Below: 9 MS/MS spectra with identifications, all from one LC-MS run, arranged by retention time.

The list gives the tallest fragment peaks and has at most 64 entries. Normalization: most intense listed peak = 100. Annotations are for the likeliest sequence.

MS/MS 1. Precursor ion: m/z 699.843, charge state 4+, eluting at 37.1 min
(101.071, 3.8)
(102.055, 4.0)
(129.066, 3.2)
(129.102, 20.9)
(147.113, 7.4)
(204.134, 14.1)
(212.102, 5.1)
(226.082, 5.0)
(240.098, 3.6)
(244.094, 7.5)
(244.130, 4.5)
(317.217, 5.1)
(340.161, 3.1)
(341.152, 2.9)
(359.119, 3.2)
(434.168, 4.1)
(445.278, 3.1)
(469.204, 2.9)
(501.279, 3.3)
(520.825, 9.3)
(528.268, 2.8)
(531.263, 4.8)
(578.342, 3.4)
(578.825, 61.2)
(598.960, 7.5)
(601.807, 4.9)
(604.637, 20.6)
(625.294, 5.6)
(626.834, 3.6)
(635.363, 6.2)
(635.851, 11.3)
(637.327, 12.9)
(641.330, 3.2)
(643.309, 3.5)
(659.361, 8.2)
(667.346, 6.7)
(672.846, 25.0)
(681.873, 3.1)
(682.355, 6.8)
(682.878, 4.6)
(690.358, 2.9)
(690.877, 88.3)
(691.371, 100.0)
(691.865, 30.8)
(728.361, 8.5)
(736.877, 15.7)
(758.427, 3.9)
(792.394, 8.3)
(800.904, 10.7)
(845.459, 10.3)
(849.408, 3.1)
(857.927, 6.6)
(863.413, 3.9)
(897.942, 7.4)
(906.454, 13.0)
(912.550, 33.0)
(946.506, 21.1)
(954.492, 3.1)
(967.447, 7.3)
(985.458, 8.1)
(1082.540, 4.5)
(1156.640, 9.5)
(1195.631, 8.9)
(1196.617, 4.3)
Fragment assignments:
101.07,Q immonium
102.06,a(1)
129.10,y(1)-H2O
147.11,y(1)
240.10,b(2)-H2O
340.16,int PNQ
601.81,y(10)²⁺
604.64,y(16)³⁺
625.29,b(5)-H2O
637.33,y(11)²⁺
643.31,b(5)
672.85,y(12)²⁺
728.36,y(13)-NH3²⁺
736.88,y(13)²⁺
792.39,y(14)-NH3²⁺
800.90,y(14)²⁺
849.41,y(15)-NH3²⁺
857.93,y(15)²⁺
897.94,y(16)-NH3²⁺
906.45,y(16)²⁺
967.45,b(8)-H2O
985.46,b(8)
Assignment: EQKQELNDPNQQAAAQQDTREQVK
Confidence in the match: 90%
Elemental formula: C113H186N38O45; Calculated monoisotopic mass: 2795.3434 Da; Residues whose order the peaks leave open: E1-E5, L6-D8, A15-V23
Likely co-fragmented peptide: ENDKPKLEQIGK [z=2] - y(2) 204.13, b(2) 244.09, y(3) 317.22, b(3) 359.12, y(4) 445.28, y(8) 912.55, b(8) 954.49, b(9) 1082.54, b(10) 1195.63

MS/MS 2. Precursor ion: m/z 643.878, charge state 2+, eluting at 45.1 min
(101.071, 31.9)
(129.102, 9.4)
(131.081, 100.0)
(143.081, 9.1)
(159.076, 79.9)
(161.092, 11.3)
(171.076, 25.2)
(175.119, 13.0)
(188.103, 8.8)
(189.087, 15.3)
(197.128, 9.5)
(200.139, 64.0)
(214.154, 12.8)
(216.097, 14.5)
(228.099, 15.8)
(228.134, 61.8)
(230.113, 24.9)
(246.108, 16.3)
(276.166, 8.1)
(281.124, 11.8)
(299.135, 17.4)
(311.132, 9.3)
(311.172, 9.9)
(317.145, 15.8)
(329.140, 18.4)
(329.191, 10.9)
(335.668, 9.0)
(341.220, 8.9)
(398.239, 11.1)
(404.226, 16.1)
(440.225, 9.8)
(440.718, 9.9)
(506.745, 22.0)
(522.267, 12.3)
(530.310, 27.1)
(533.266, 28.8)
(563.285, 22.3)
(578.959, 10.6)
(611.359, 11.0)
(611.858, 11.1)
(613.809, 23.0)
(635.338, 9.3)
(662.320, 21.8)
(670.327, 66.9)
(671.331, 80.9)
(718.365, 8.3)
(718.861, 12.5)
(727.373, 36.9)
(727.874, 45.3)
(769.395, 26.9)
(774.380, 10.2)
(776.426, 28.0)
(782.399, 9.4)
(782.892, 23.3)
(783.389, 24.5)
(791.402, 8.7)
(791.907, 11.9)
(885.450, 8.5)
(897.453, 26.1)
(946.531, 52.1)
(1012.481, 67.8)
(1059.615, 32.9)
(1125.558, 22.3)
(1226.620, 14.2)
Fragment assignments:
129.10,y(1)-H2O
200.14,a(2)
228.13,b(2)
341.22,b(3)
398.24,b(4)
530.31,y(12)²⁺
776.43,y(9)
946.53,y(11)
1059.62,y(12)
Assignment: NIIGISSGKGGVGK
Confidence in the match: 90%
Elemental formula: C55H99N17O18; Calculated monoisotopic mass: 1285.7354 Da; Residues whose order the peaks leave open: N1-I2, S6-K14

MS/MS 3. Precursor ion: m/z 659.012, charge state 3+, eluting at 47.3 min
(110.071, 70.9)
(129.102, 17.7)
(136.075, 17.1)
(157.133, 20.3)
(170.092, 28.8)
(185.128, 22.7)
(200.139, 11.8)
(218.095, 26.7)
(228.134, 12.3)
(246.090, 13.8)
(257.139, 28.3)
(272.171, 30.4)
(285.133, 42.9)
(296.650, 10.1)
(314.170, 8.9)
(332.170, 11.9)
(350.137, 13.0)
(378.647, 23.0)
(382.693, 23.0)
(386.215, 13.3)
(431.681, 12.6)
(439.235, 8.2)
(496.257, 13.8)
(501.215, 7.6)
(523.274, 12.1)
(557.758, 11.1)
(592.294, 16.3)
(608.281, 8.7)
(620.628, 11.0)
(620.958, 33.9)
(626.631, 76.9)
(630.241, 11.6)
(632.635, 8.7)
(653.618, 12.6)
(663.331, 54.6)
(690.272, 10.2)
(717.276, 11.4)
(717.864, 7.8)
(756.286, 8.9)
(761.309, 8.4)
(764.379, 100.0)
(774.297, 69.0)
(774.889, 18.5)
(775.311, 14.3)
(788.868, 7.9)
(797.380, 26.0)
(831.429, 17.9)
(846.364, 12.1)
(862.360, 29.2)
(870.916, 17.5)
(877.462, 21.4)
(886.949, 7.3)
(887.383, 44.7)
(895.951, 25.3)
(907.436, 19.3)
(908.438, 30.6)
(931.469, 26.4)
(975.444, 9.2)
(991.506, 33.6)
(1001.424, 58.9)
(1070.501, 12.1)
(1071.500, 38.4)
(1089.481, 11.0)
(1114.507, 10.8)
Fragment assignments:
129.10,y(1)-H2O
157.13,a(2)
185.13,b(2)
314.17,b(3)
717.86,y(13)²⁺
774.89,y(14)²⁺
831.43,y(15)²⁺
886.95,y(16)-H2O²⁺
895.95,y(16)²⁺
931.47,y(17)²⁺
Assignment: IAELNSDMEIKQAEAGKK
Confidence in the match: 90%
Elemental formula: C83H143N23O30S; Calculated monoisotopic mass: 1974.0092 Da; Residues whose order the peaks leave open: S6-K18

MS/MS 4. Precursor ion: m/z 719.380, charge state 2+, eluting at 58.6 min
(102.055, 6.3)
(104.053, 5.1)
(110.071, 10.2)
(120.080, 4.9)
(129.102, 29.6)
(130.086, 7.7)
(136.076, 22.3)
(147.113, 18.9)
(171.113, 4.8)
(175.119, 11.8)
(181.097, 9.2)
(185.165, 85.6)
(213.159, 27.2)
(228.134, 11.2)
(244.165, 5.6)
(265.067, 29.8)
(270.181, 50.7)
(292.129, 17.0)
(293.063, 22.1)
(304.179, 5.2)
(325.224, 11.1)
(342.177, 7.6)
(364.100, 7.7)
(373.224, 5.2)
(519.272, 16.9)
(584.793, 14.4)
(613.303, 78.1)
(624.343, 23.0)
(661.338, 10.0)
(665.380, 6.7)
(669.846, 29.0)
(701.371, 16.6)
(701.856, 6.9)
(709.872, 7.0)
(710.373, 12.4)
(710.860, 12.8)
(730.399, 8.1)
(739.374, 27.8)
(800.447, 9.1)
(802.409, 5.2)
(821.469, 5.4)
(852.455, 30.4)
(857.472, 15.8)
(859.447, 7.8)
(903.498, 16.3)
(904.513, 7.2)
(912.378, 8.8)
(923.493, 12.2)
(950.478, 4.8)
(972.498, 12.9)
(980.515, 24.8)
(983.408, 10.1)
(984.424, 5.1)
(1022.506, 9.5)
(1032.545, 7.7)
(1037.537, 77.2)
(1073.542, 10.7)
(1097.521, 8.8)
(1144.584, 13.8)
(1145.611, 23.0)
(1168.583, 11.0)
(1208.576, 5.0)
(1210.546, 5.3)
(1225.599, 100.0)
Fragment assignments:
104.05,M immonium
120.08,F immonium
129.10,y(1)-H2O
130.09,y(1)-NH3
147.11,y(1)
171.11,int IG
185.17,a(2)
213.16,b(2)
270.18,b(3)
304.18,int RF
519.27,y(10)²⁺
584.79,y(11)²⁺
613.30,y(12)²⁺
624.34,y(5)
661.34,y(13)-NH3²⁺
669.85,y(13)²⁺
710.37,precursor-H2O²⁺
710.86,precursor-NH3²⁺
739.37,y(6)
852.46,y(7)
923.49,y(8)
980.52,y(9)
1037.54,y(10)
1144.58,b(12)
1168.58,y(11)
1208.58,y(12)-NH3
1225.60,y(12)
Assignment: VIGMGGALDSSRFK
Confidence in the match: 99%
Elemental formula: C62H104N18O19S; Calculated monoisotopic mass: 1436.7446 Da; Residues whose order the peaks leave open: S10-R12

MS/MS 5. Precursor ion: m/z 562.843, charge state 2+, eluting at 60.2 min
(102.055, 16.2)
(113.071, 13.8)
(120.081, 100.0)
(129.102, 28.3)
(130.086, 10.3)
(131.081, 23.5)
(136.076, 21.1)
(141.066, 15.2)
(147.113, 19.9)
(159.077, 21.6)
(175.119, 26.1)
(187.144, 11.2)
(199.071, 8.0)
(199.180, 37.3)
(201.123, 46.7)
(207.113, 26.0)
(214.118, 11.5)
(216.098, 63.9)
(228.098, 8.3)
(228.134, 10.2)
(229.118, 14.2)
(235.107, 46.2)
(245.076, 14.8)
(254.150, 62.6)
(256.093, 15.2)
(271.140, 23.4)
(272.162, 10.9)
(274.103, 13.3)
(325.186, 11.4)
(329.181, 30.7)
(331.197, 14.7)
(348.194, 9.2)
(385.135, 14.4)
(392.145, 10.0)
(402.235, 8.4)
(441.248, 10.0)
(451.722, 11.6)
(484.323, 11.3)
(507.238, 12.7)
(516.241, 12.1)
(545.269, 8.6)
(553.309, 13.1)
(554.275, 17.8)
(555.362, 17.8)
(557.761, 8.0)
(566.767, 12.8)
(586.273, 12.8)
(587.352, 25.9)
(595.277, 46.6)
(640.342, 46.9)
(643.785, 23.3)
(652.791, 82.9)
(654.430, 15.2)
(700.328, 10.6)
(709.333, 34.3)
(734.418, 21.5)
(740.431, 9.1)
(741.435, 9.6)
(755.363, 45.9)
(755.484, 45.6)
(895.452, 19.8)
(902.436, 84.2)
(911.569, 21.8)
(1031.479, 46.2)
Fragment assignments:
175.12,y(1)
214.12,b(2)
271.14,b(3)
484.32,y(4)
555.36,y(5)
654.43,y(6)
755.48,y(7)
911.57,y(9)
Assignment: VNGVTVAPVIR
Confidence in the match: 90%
Elemental formula: C50H89N15O14; Calculated monoisotopic mass: 1123.6713 Da; Residues whose order the peaks leave open: V1-N2, P8-I10
Likely co-fragmented peptide: GTLIDGTEFDSSYKR [z=3] - b(2) 159.08, b(3) 272.16, y(4) 553.31, y(5) 640.34, y(6) 755.36, y(7) 902.44, y(8) 1031.48

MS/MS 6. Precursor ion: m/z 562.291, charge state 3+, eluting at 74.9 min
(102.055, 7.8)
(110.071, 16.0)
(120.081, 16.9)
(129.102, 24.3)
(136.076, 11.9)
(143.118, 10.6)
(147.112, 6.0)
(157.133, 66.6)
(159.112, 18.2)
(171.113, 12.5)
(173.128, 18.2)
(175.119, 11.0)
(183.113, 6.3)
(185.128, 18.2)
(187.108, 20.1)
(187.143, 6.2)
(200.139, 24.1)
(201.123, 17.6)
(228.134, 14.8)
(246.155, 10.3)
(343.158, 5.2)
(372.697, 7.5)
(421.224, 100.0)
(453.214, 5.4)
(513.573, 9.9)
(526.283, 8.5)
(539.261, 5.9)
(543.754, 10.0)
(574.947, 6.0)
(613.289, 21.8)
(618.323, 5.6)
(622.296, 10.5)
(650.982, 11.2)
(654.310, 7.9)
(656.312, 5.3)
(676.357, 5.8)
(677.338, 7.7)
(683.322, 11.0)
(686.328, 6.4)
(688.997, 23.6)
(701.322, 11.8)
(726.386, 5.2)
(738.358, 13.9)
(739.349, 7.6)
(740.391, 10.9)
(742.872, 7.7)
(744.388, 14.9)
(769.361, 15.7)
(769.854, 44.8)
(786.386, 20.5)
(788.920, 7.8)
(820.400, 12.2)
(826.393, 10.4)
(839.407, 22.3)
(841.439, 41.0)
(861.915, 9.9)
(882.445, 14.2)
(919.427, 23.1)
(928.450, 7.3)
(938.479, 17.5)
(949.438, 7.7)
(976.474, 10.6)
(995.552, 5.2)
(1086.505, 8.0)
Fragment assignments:
102.06,E immonium
120.08,F immonium
136.08,Y immonium
173.13,a(2)
175.12,y(1)
183.11,b(2)-H2O
201.12,b(2)
539.26,y(4)
613.29,y(10)-NH3²⁺
686.33,y(11)²⁺
742.87,y(12)²⁺
786.39,y(13)²⁺
928.45,y(7)
Assignment: ISLEEGKEFLSNYR
Confidence in the match: 90%
Elemental formula: C75H117N19O25; Calculated monoisotopic mass: 1683.8468 Da; Residues whose order the peaks leave open: E4-K7, E8-L10, S11-Y13

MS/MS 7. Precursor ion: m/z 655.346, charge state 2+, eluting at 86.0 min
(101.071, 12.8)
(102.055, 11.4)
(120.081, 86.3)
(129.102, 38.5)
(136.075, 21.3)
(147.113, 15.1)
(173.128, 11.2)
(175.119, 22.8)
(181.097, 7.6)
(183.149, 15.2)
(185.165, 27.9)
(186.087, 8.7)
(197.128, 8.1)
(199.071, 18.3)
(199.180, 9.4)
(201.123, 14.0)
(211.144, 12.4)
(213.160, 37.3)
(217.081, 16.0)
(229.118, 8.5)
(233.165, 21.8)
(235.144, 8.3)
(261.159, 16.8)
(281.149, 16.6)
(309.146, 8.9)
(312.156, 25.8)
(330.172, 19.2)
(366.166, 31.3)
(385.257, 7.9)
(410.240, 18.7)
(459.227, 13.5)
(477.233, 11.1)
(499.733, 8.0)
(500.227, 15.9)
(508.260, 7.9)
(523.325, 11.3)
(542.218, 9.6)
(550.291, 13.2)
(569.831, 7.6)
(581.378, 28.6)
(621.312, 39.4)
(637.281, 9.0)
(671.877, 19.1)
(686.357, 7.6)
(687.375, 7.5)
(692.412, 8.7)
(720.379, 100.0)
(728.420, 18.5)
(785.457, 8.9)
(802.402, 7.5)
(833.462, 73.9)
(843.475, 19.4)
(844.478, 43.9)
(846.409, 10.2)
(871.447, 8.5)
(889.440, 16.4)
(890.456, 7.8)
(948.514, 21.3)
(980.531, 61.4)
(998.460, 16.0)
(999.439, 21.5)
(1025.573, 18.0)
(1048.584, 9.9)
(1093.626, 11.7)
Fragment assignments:
102.06,a(1)
120.08,F immonium
173.13,int SL-CO
175.12,y(1)
185.17,int IV-CO
199.07,b(2)-H2O
201.12,int SL
213.16,int IV
217.08,b(2)
233.17,int LF-CO
261.16,int LF
312.16,b(3)-H2O
459.23,b(4)-H2O
477.23,b(4)
621.31,y(5)
720.38,y(6)
833.46,y(7)
980.53,y(8)
1093.63,y(9)
Assignment: ESLFIVNNFAR
Confidence in the match: 99%
Elemental formula: C60H92N16O17; Calculated monoisotopic mass: 1308.6826 Da; Residues whose order the peaks leave open: E1-S2, N7-A10

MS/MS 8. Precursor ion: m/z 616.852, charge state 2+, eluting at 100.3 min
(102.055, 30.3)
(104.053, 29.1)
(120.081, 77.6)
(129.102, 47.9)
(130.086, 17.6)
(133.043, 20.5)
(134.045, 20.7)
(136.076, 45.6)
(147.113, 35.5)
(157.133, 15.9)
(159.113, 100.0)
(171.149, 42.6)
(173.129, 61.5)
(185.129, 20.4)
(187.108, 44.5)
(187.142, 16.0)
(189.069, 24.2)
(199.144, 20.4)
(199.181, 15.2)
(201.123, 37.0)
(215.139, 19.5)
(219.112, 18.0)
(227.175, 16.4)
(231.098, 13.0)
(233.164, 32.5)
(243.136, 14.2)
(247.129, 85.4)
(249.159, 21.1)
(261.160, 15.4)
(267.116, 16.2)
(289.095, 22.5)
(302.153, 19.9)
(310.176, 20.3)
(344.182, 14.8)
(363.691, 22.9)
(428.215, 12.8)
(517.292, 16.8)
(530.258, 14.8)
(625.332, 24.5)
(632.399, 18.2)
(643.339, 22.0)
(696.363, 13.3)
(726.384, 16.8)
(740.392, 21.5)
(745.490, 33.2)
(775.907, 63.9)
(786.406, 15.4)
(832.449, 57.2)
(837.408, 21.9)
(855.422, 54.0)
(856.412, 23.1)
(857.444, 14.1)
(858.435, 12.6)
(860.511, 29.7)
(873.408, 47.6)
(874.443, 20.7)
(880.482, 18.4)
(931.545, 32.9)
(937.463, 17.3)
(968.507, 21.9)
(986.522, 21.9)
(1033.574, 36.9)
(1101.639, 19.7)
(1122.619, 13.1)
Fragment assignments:
104.05,M immonium
129.10,y(1)-H2O
130.09,y(1)-NH3
147.11,y(1)
189.07,b(2)
201.12,y(2)-NH3
302.15,b(3)
860.51,y(8)
931.55,y(9)
Assignment: MGLADTIISLAK
Confidence in the match: 99%
Elemental formula: C54H97N13O17S; Calculated monoisotopic mass: 1231.6846 Da; Residues whose order the peaks leave open: M1-G2, D5-A11

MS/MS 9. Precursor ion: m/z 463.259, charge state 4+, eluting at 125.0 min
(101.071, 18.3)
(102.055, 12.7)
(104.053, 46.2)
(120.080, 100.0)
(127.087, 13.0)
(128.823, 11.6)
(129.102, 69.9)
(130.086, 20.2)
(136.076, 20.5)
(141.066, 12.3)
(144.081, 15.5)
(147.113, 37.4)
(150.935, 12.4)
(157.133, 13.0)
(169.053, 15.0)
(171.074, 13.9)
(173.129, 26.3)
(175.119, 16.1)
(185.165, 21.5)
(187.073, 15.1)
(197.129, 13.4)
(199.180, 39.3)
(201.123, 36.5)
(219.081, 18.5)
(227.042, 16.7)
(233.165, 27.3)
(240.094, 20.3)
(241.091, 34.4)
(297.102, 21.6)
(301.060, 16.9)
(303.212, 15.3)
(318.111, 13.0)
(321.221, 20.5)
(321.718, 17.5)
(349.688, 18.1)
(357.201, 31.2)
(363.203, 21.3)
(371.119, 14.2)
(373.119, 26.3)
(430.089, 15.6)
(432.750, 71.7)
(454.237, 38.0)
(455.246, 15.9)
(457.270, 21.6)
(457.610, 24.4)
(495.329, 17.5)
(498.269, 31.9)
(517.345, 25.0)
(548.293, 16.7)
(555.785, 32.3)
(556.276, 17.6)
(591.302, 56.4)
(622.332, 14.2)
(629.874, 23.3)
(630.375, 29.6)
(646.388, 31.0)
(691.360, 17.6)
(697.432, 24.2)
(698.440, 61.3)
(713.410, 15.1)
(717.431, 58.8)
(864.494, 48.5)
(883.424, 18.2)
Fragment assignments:
101.07,Q immonium
102.06,E immonium
104.05,M immonium
120.08,F immonium
175.12,y(1)
303.21,y(2)
318.11,int ADM
432.75,y(7)²⁺
498.27,y(8)²⁺
517.35,y(4)
555.79,y(9)²⁺
591.30,y(10)²⁺
646.39,y(5)
691.36,y(12)²⁺
717.43,y(6)
864.49,y(7)
Assignment: VKQLSIADMFAETIKR
Confidence in the match: 99%
Elemental formula: C82H140N22O24S; Calculated monoisotopic mass: 1849.0132 Da; Residues whose order the peaks leave open: V1-L4, S5-I6, T13-I14

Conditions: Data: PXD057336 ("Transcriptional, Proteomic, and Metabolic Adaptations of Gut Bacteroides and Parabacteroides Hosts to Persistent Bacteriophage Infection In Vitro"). Digested with trypsin. Instrument = Orbitrap Exploris 480; fragmentation = HCD.